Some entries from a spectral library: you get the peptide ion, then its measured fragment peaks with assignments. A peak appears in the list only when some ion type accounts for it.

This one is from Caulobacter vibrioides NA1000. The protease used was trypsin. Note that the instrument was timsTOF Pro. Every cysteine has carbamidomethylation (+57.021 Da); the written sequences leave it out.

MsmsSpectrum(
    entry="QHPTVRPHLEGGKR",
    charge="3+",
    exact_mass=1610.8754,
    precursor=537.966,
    mass=[249.097, 417.256, 454.276, 495.280, 546.302, 566.322, 625.358, 642.365, 659.381, 664.878, 893.500, 1329.744, 1346.764, 1483.829],
    int=[6, 3, 1, 4, 2, 2, 4, 3, 1, 4, 2, 7, 100, 8],
    ann=["b2-NH3", "y4", "internal PTVR", "y13³⁺", "y5", "y10-NH3²⁺", "y11²⁺", "y6-NH3", "y6", "y12-H2O²⁺", "y8", "y12-NH3", "y12", "y13"]
)
Match probability: 99%

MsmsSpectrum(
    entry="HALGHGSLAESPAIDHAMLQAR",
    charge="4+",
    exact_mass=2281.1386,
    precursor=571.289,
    mass=[374.208, 378.208, 408.213, 413.722, 470.265, 487.295, 521.760, 527.771, 528.273, 530.766, 563.294, 611.820, 618.337, 660.320, 689.376, 746.871, 755.397, 773.410, 826.432, 973.487, 1438.699, 1509.746, 1622.833, 2282.153],
    int=[8, 43, 9, 8, 10, 14, 9, 11, 12, 11, 26, 38, 11, 56, 42, 8, 17, 18, 30, 12, 35, 40, 24, 100],
    ann=["y3", "b8-H2O²⁺", "y11³⁺", "y7²⁺", "y4-NH3", "y4", "b11-H2O²⁺", "y9²⁺", "y9²⁺+i", "b11²⁺", "y10²⁺", "y11²⁺", "y5", "b7", "y6", "y14-NH3²⁺", "b8-H2O", "b8", "y7", "b10", "y13", "y14", "y15", "parent"]
)
Match probability: 99%

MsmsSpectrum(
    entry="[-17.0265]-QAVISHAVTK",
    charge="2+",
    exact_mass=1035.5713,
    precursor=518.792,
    mass=[254.145, 278.165, 282.140, 296.133, 367.232, 378.218, 395.203, 395.228, 418.263, 427.757, 482.256, 555.322, 601.302, 619.323, 624.342, 642.358, 690.356, 755.433, 789.425, 854.509, 1036.580],
    int=[5, 8, 5, 6, 10, 8, 6, 3, 14, 5, 3, 22, 10, 4, 7, 47, 22, 40, 17, 3, 100],
    ann=["a3", "y5²⁺", "b3", "internal SHA", "a4", "y7²⁺", "internal SHAV", "b4", "y4", "y8²⁺", "b5", "y5", "b6-H2O", "b6", "y6-H2O", "y6", "b7", "y7", "b8", "y8", "parent"]
)
Match probability: 99%

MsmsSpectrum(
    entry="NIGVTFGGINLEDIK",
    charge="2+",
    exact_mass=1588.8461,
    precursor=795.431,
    mass=[200.139, 228.133, 258.144, 285.156, 356.232, 375.220, 384.224, 468.244, 486.254, 504.269, 603.822, 614.330, 681.867, 731.388, 746.369, 901.502, 958.523, 1105.597, 1206.639, 1362.710],
    int=[23, 73, 25, 100, 23, 29, 14, 11, 13, 36, 36, 18, 11, 36, 15, 33, 91, 25, 79, 16],
    ann=["a2", "b2", "internal GVT", "b3", "a4", "y3", "b4", "b5-NH3", "y4-H2O", "y4", "y11²⁺", "b6-H2O", "y13²⁺", "y6", "b8", "y8", "y9", "y10", "y11", "y13"]
)
Match probability: 99%